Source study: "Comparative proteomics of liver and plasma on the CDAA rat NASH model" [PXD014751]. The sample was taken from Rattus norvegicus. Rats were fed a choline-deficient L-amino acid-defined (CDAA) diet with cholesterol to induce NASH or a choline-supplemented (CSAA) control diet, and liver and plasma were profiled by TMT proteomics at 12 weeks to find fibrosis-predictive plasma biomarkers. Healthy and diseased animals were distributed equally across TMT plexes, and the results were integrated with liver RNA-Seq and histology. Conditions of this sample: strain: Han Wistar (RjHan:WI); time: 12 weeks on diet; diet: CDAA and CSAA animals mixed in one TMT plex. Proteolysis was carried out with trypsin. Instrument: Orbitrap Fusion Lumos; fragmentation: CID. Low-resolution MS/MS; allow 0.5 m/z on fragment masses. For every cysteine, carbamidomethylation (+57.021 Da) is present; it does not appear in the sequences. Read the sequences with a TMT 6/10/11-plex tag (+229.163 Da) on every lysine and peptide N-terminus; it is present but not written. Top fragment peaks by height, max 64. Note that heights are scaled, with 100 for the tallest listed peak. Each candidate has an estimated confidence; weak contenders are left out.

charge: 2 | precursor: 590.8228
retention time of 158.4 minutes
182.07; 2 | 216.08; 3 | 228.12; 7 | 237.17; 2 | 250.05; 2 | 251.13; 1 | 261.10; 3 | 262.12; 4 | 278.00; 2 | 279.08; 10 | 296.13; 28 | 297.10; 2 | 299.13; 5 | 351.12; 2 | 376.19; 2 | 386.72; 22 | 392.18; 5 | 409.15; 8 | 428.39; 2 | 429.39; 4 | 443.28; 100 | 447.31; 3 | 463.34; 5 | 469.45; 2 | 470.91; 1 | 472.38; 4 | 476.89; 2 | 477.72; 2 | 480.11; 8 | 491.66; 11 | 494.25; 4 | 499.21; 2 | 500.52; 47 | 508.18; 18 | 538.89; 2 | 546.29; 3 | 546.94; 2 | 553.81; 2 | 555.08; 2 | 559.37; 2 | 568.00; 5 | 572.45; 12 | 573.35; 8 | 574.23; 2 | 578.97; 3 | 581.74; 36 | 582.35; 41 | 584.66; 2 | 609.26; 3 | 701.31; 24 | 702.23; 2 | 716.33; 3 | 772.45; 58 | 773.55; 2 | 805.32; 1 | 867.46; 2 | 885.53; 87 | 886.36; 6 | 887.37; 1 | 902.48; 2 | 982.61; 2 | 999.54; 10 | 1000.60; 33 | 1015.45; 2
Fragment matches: {"885.53": "b6", "772.45": "b5", "581.74": "parent-H2O++", "296.13": "y2", "701.31": "b4", "572.45": "b3", "999.54": "b7", "279.08": "y2-NH3", "409.15": "y3", "886.36": "b6 isotope", "392.18": "y3-NH3", "609.26": "y5", "982.61": "b7-NH3", "773.55": "b5 isotope", "182.07": "y1", "702.23": "b4 isotope", "867.46": "b6-H2O"}
Peptide matches: {"QTLEALNY": 0.99}
Molecular formula: C50[13C]4H86N11[15N]O17 | Error: -2.4 ppm | Intensity explained: 43% | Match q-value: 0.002 | Species: Rattus norvegicus | Observed mass: 1179.631 Da | Cleavage: one end was not made by the enzyme | Residues whose order the peaks leave open: Q1-L3